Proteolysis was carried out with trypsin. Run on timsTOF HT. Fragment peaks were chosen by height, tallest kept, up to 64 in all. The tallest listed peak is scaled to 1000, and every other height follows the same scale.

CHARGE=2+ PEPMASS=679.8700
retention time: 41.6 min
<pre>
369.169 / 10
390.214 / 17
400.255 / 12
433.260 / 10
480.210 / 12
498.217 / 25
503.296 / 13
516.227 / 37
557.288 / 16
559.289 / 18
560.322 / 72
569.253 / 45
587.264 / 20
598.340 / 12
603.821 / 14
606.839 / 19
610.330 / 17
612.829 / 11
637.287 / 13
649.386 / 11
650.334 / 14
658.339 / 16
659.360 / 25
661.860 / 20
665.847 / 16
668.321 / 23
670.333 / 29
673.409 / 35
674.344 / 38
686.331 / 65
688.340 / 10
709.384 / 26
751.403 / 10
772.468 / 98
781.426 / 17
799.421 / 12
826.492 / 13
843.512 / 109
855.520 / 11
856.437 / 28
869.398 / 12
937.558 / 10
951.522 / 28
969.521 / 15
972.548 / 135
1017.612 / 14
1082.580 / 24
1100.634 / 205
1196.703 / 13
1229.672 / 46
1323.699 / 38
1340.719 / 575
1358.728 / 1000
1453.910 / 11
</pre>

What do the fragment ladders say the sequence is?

At charge 2+, a precursor m/z of 679.8700 gives a neutral mass of 1357.725 Da.

y-ion ladder, read starting at the C-terminus, from H2O plus a proton (19.018):
y 390.214: +371.196 = unidentified residues
y 503.296: +113.082 = L/I
y 560.322: +57.026 = G
y 673.409: +113.087 = L/I
y 772.468: +99.059 = V
y 843.512: +71.044 = A
y 972.548: +129.036 = E
y 1100.634: +128.086 = K
y 1229.672: +129.038 = E
The gap from the last y ion to the whole peptide (MH+) is 129.06, which corresponds to E

Start at 1.007 (a proton) and follow the b series from the N-terminus:
b 516.227: +515.220 = unidentified residues
b 587.264: +71.037 = A
b 686.331: +99.067 = V
b 799.421: +113.090 = L/I
b 856.437: +57.016 = G
b 969.521: +113.084 = L/I
Interval from the last b ion to the full peptide (MH+ less H2O): 371.20 = unidentified residues

These singly charged ions give only part of the sequence: EEKEAVLGL(371.196 Da). Any L could be I.

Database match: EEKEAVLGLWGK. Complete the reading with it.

371.196 = WGK (calculated 371.196)
Whole peptide: calculated 1357.724 Da, measured 1357.725.

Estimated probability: 99%
Ion assignments:
390.21 → y3
498.22 → b4-H2O
503.30 → y4
516.23 → b4
560.32 → y5
569.25 → b5-H2O
587.26 → b5
606.84 → y11-NH3(2+)
658.34 → a6
668.32 → b6-H2O
673.41 → y6
686.33 → b6
772.47 → y7
799.42 → b7
843.51 → y8
856.44 → b8
951.52 → b9-H2O
969.52 → b9
972.55 → y9
1100.63 → y10
1229.67 → y11
1358.73 → precursor